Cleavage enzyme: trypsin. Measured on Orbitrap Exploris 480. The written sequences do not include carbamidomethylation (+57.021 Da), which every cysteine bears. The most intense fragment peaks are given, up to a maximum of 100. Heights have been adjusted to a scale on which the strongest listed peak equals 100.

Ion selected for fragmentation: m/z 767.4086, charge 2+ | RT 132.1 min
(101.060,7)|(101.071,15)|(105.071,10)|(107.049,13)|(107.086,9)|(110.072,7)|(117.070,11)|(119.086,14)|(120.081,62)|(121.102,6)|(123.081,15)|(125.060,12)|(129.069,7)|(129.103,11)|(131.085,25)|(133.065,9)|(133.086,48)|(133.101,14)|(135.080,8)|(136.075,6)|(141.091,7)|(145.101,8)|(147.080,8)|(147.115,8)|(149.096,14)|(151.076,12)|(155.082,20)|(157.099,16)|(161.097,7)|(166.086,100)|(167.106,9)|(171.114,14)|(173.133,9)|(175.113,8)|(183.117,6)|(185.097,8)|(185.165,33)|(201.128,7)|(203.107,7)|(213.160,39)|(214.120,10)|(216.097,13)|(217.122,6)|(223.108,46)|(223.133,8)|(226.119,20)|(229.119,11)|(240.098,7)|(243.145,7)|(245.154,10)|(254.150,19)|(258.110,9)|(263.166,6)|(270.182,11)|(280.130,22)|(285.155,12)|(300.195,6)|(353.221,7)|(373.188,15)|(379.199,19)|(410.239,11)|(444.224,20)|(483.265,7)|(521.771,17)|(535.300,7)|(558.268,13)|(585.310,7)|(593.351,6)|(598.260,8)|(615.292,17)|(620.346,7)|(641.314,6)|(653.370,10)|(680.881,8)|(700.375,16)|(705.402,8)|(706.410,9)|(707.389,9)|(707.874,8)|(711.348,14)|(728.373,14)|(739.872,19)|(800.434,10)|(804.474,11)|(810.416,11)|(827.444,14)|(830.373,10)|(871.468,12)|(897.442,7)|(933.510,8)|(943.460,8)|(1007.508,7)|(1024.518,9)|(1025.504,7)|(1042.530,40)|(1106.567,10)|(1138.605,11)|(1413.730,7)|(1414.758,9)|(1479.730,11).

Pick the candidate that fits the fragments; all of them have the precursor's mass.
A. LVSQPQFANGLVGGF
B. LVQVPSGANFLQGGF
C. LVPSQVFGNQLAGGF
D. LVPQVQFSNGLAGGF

Option: A; peptide: LVSQPQFANGLVGGF. The b and y ions that match come to 11 for A, 4 for B, 4 for C and 4 for D.

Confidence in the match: secure, 99%
Peak assignments:
m/z 101.071: Imm-Q
m/z 120.081: Imm-F
m/z 166.086: y1
m/z 185.165: a2
m/z 213.160: b2
m/z 214.120: int. VGG
m/z 223.108: y2
m/z 270.182: int. GLV
m/z 280.130: y3
m/z 285.155: int. NGL
m/z 300.195: b3
m/z 373.188: int. PQF
m/z 379.199: y4
m/z 410.239: b4-H2O
m/z 444.224: int. PQFA
m/z 558.268: int. PQFAN
m/z 615.292: int. PQFANG
m/z 653.370: b6
m/z 800.434: b7
m/z 871.468: b8
m/z 1024.518: b10-H2O
m/z 1025.504: b10-NH3
m/z 1042.530: b10
m/z 1106.567: y11
m/z 1138.605: b11-NH3